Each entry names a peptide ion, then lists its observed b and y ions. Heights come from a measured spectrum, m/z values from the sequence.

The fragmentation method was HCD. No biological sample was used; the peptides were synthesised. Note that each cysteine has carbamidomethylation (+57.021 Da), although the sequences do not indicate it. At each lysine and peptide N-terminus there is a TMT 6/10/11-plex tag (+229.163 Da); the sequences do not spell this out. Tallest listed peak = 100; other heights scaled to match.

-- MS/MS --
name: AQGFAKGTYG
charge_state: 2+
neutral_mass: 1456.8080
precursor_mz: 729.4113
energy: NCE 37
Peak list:
    301.207: 100 <b1>
    429.266: 54 <b2>
    486.287: 55 <b3>
    531.329: 46 <b6^2>
    559.840: 26 <b7^2>
    610.364: 59 <b8^2>
    633.356: 88 <b4>
    691.895: 40 <b9^2>
    704.393: 52 <b5>
    754.430: 54 <y5>
    825.467: 54 <y6>
    972.535: 32 <y7>
    1029.557: 74 <y8>
    1157.615: 32 <y9>

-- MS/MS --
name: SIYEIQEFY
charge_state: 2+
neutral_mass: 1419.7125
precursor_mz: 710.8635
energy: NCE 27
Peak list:
    182.081: 15 <y1>
    329.150: 31 <y2>
    430.286: 5 <b2>
    458.192: 2 <y3>
    586.251: 2 <y4>
    593.350: 12 <b3>
    722.392: 87 <b4>
    835.476: 80 <b5>
    963.535: 50 <b6>
    1092.578: 100 <b7>
    1239.646: 6 <b8>

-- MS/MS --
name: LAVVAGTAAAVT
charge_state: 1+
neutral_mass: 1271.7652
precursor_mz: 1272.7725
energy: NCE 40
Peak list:
    343.254: 50 <b1>
    414.291: 100 <b2>
    513.360: 67 <b3>
    612.428: 26 <b4>
    683.465: 11 <b5>
    740.487: 8 <b6>
    841.534: 5 <b7>
    912.572: 3 <b8>
    983.609: 2 <b9>

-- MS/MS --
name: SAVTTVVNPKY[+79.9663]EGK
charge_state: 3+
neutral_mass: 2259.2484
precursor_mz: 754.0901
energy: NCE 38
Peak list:
    317.202: 28 <b1>
    376.276: 24 <y1>
    388.239: 41 <b2>
    433.297: 29 <y2>
    487.308: 39 <b3>
    562.340: 15 <y3>
    588.355: 27 <b4>
    630.344: 100 <y6^2>
    687.365: 30 <y7^2>
    689.403: 41 <b5>
    728.450: 17 <b10^2>
    736.899: 12 <y8^2>
    786.434: 4 <y9^2>
    788.472: 41 <b6>
    805.369: 14 <y4>
    836.957: 8 <y10^2>
    849.965: 6 <b11^2>
    887.540: 44 <b7>
    914.487: 8 <b12^2>
    937.015: 5 <y12^2>
    972.534: 5 <y13^2>
    1001.583: 32 <b8>
    1259.680: 11 <y6>
    1373.723: 6 <y7>

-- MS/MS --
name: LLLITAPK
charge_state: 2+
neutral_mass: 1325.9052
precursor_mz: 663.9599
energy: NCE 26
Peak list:
    343.254: 41 <b1>
    376.276: 5 <y1>
    456.338: 50 <b2>
    473.328: 100 <y2>
    544.366: 34 <y3>
    569.422: 69 <b3>
    645.413: 89 <y4>
    682.506: 77 <b4>
    758.497: 57 <y5>
    783.554: 33 <b5>
    854.591: 47 <b6>
    871.581: 40 <y6>
    984.665: 35 <y7>

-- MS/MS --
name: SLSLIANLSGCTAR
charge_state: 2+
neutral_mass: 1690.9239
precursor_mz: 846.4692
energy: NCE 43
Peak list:
    175.119: 59 <y1>
    246.156: 12 <y2>
    317.202: 100 <b1>
    347.204: 8 <y3>
    430.286: 45 <b2>
    517.318: 93 <b3>
    564.256: 14 <y5>
    630.402: 89 <b4>
    651.288: 18 <y6>
    743.486: 52 <b5>
    814.524: 26 <b6>
    878.415: 14 <y8>
    928.567: 29 <b7>
    949.452: 31 <y9>
    1041.651: 9 <b8>
    1062.536: 20 <y10>
    1175.620: 7 <y11>
    1262.652: 16 <y12>
    1517.819: 7 <b13>

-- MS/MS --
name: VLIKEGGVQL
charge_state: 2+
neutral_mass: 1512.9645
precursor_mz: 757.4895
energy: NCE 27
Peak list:
    260.160: 8 <y2>
    329.239: 29 <b1>
    359.229: 1 <y3>
    442.323: 15 <b2>
    473.272: 1 <y5>
    521.357: 26 <b5^2>
    549.868: 8 <b6^2>
    555.407: 11 <b3>
    578.379: 12 <b7^2>
    593.374: 2 <y9^2>
    602.314: 2 <y6>
    627.913: 60 <b8^2>
    691.942: 100 <b9^2>
    912.665: 2 <b4>
    959.572: 7 <y7>
    1041.707: 1 <b5>
    1072.656: 5 <y8>
    1155.750: 1 <b7>
    1185.740: 10 <y9>
    1254.819: 4 <b8>

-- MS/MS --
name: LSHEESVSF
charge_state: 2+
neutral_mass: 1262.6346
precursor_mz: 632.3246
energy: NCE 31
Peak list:
    166.086: 9 <y1>
    253.118: 18 <y2>
    348.698: 32 <b4^2>
    413.219: 73 <b5^2>
    430.286: 6 <b2>
    456.735: 100 <b6^2>
    506.269: 11 <b7^2>
    549.785: 20 <b8^2>
    567.345: 21 <b3>
    696.388: 15 <b4>
    825.430: 18 <b5>
    912.462: 15 <b6>
    1011.531: 7 <b7>

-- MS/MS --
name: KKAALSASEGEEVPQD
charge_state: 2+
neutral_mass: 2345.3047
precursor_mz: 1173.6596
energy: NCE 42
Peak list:
    134.045: 8 <y1>
    262.103: 48 <y2>
    359.156: 100 <y3>
    458.225: 5 <y4>
    587.428: 46 <b1>
    722.976: 37 <b8^2>
    787.498: 59 <b9^2>
    816.008: 73 <b10^2>
    880.530: 77 <b11^2>
    944.686: 25 <b2>
    945.051: 33 <b12^2>
    1015.723: 27 <b3>
    1086.760: 23 <b4>
    1199.844: 16 <b5>
    1286.876: 13 <b6>
    1357.913: 8 <b7>
    1760.052: 5 <b11>

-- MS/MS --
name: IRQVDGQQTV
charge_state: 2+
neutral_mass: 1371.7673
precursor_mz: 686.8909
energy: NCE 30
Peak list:
    118.086: 2 <y1>
    219.134: 8 <y2>
    343.254: 2 <b1>
    347.193: 4 <y3>
    421.258: 100 <b5^2>
    449.769: 2 <b6^2>
    499.355: 2 <b2>
    513.798: 5 <b7^2>
    532.273: 3 <y5>
    577.828: 22 <b8^2>
    627.414: 2 <b3>
    628.351: 16 <b9^2>
    647.299: 2 <y6>
    726.482: 6 <b4>
    841.509: 16 <b5>
    898.531: 2 <b6>
    1026.589: 3 <b7>
    1030.528: 2 <y9>
    1154.648: 3 <b8>